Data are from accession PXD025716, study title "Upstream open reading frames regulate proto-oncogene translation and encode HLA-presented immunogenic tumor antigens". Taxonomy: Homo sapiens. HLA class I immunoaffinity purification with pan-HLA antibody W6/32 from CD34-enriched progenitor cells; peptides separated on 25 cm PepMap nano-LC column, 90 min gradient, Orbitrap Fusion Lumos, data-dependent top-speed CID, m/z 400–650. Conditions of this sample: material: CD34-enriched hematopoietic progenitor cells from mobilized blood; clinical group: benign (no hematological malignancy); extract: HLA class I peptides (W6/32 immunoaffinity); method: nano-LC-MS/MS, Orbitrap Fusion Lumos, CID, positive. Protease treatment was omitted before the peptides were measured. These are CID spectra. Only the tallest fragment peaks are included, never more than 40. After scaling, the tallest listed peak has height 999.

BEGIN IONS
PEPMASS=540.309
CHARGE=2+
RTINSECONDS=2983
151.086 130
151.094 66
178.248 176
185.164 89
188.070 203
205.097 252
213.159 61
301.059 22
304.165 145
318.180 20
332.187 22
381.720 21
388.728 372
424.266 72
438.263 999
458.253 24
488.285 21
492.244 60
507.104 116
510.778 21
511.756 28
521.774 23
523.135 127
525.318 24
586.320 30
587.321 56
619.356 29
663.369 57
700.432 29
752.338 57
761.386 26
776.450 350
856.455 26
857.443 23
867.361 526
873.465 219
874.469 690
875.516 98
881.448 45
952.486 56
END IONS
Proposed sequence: HARNLAIVW
Confidence in the match: 80%
Alternative assignments: HARNLALVW (20%)
I/L variants: identical fragment masses.
Observed mass: 1078.603 Da
Assigned peaks (best match):
  438.263 b8++
  388.728 b7++
  776.450 b7
  205.097 y1
  304.165 y2
  875.516 b8
  185.164 internal-IV-CO
  213.159 internal-IV
  663.369 b6
  332.187 b6++
  488.285 y4